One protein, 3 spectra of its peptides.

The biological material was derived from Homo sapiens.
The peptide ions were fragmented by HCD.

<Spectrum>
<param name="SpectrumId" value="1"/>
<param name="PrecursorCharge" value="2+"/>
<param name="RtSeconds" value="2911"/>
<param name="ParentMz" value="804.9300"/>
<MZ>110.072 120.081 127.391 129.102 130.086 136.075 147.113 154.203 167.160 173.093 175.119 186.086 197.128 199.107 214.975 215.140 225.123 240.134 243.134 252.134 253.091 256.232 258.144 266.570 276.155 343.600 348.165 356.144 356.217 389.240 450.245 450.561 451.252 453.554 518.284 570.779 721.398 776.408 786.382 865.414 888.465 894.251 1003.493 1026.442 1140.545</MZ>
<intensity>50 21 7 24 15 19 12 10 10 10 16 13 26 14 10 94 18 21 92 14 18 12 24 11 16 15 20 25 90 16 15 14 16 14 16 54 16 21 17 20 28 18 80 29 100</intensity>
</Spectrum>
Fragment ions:
147.113	y1
276.155	y2
389.240	y3
518.284	y4
888.465	y7
1003.493	y8
1140.545	y9
570.779	y9^2+
243.134	b2
356.217	b3
129.102	y1-18
130.086	y1-17
258.144	y2-18
225.123	b2-18
215.140	a2
253.091	internal HD
110.072	Imm-H
Sequences that fit:
1. EILIHDLQEEIEK 99%

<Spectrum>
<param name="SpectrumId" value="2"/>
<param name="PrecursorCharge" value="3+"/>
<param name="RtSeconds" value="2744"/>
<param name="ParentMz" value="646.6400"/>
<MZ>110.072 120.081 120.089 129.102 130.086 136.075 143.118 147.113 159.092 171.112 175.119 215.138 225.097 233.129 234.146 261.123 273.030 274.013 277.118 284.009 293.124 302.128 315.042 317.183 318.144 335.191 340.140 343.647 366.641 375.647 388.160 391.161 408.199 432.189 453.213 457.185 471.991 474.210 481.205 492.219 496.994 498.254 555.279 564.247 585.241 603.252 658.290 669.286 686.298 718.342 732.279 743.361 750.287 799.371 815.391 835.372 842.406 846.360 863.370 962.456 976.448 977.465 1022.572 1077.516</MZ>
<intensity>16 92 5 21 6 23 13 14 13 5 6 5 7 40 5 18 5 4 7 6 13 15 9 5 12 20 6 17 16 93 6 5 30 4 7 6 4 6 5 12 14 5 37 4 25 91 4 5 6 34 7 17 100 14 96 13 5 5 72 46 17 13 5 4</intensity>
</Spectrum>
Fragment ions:
147.113	y1
234.146	y2
335.191	y3
498.254	y4
555.279	y5
718.342	y6
815.391	y7
408.199	y7^2+
962.456	y8
225.097	b2
388.160	b3
603.252	b5
302.128	b5^2+
750.287	b6
375.647	b6^2+
863.370	b7
432.189	b7^2+
976.448	b8
129.102	y1-18
130.086	y1-17
317.183	y3-18
159.092	y3-18^2+
457.185	b4-18
585.241	b5-18
293.124	b5-18^2+
732.279	b6-18
366.641	b6-18^2+
799.371	b7-64
835.372	a7
233.129	internal PY-28
261.123	internal PY
318.144	internal PYG
481.205	internal PYGY
669.286	internal PYGYTS
110.072	Imm-H
120.081	Imm-F
136.075	Imm-Y
Sequences that fit:
1. HSYSQM[+15.9949]LLFPYGYTSK 99%

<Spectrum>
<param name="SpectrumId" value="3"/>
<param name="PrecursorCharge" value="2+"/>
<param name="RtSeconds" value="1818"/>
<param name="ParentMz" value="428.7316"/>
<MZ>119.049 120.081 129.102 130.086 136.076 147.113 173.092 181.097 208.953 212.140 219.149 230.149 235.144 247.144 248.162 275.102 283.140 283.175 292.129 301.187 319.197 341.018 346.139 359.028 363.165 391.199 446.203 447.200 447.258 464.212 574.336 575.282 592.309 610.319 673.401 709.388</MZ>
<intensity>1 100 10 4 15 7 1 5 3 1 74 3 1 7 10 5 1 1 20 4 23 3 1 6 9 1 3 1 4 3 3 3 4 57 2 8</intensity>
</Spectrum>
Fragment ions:
147.113	y1
248.162	y2
319.197	y3
447.258	y4
610.319	y5
709.388	y6
247.144	b2
129.102	y1-18
130.086	y1-17
230.149	y2-18
301.187	y3-18
592.309	y5-18
219.149	a2
173.092	internal AT
292.129	internal YQ
363.165	internal YQA
391.199	internal VYQ
464.212	internal YQAT
120.081	Imm-F
136.076	Imm-Y
Sequences that fit:
1. FVYQATK 99%

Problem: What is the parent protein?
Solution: Mast cell carboxypeptidase A (CPA3, P15088).

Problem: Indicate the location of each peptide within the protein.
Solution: EILIHDLQEEIEK (90-102), FVYQATK (189-195), HSYSQMLLFPYGYTSK (304-319).

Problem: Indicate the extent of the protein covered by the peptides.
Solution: They cover 9% of the protein, 36 of its 417 residues.